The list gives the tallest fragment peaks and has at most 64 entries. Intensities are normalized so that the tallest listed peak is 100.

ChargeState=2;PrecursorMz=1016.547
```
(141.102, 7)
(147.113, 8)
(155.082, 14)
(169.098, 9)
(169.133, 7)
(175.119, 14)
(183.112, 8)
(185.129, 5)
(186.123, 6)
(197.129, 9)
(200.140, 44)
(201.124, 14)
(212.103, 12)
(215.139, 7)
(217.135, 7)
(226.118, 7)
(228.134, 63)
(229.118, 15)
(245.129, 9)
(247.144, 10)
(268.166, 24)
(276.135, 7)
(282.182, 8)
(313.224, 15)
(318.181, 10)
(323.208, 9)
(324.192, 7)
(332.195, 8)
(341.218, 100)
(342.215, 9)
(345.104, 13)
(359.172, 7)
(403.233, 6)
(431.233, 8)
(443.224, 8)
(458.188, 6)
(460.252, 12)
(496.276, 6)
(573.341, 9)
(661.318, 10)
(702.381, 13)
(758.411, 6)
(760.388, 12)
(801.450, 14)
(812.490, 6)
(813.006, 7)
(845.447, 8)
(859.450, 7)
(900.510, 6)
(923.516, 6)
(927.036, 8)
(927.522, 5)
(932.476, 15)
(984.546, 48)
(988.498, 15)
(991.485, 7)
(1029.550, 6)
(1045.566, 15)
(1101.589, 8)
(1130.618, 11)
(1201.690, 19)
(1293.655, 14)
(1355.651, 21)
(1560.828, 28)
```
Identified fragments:
- y1, 147.113
- internal PG, 155.082
- y2-H2O, 186.123
- a2, 200.140
- internal EV-CO, 201.124
- b2, 228.134
- internal EV, 229.118
- internal PGI, 268.166
- a3, 313.224
- b3-H2O, 323.208
- b3-NH3, 324.192
- y3, 332.195
- b3, 341.218
- internal PGIY, 431.233
- y4-NH3, 443.224
- y4, 460.252
- y5, 573.341
- internal PGIYTE, 661.318
- y6, 702.381
- y7, 801.450
- y8, 900.510
- y9, 1029.550
- y10, 1130.618
- y11, 1293.655
- y14, 1560.828
Best candidate: NLLMPGIYTEVVEIQQGK
Certainty: 99%
Modifications: none
Chemical formula: C91H150N22O28S
Share of listed intensity explained: 54%
Cleavages seen: 13 of 17
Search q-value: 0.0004
Protein match: GOST seven transmembrane domain-containing protein (C52B9.4, Q22938)
Species: Caenorhabditis elegans

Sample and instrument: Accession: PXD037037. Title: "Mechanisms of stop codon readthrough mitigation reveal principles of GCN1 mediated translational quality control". Species in the dataset: Caenorhabditis elegans and Homo sapiens. Cleavage enzyme: trypsin. Fragment spectra were generated by HCD and measured on Q Exactive HF.